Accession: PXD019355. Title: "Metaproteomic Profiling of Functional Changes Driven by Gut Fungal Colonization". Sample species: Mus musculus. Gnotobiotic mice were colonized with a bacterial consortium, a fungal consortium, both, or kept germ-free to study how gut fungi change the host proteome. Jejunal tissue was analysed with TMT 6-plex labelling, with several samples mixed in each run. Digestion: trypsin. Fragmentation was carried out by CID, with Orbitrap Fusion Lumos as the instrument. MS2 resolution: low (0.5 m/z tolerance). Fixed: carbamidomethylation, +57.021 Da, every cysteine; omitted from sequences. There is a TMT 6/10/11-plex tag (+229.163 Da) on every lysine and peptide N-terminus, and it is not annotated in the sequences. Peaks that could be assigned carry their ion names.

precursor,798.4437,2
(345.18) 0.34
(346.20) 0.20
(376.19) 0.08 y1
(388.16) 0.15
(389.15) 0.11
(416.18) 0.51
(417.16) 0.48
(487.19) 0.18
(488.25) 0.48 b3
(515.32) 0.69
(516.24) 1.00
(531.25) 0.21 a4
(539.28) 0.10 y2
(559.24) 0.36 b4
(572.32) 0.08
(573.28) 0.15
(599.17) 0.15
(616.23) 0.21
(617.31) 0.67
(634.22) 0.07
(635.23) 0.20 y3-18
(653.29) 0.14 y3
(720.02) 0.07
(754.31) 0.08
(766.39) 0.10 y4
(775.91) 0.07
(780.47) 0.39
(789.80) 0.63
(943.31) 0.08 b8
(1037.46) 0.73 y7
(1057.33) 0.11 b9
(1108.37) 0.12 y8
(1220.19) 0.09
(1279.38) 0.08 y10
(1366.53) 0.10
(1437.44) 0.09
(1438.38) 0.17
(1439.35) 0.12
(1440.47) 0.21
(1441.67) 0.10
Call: SGNAPSSLNYK (confidence 99%)
Mods: only the fixed ones
Intensity explained: 28%
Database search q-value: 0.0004
Taxon: Mus musculus